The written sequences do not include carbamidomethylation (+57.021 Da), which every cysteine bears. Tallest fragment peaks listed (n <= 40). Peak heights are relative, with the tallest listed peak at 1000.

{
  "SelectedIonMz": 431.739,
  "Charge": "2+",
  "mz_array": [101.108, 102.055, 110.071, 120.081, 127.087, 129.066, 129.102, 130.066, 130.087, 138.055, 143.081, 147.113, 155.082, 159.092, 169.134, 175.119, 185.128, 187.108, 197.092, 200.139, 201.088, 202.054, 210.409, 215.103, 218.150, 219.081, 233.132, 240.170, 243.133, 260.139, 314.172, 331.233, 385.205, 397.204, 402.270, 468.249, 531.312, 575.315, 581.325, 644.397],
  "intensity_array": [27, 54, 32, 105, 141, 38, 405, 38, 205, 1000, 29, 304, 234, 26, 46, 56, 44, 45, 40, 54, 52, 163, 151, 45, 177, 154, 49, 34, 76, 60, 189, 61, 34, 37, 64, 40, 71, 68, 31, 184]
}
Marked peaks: 101.11 -> immonium K | 102.06 -> immonium E | 129.10 -> y1-18 | 130.09 -> y1-17 | 147.11 -> y1 | 155.08 -> b2-64 | 200.14 -> y2-18 | 218.15 -> y2 | 219.08 -> b2 | 314.17 -> LEA internal | 331.23 -> y3 | 385.21 -> EALA internal | 397.20 -> b4-64 | 402.27 -> y4 | 531.31 -> y5 | 581.33 -> b6-64 | 644.40 -> y6
Rank 1: AM(+15.99)LEALAK
Match confidence: very high, 99%
Elemental formula: C37H67N9O12S
Theoretical neutral mass: 861.4630 Da
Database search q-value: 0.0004
Protein match: Sec translocon accessory complex subunit YajC (yajC, Q0K732)
Protein positions: 50-57
Precursor neutral mass: 861.463 Da

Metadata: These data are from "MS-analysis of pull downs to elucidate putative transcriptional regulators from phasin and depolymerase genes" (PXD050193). Organism(s): Cupriavidus necator H16. The protease here was trypsin. The spectra were recorded on Q Exactive HF. These are deconvoluted peaks, so an ion of higher charge, the precursor included, can appear at its 1+ m/z.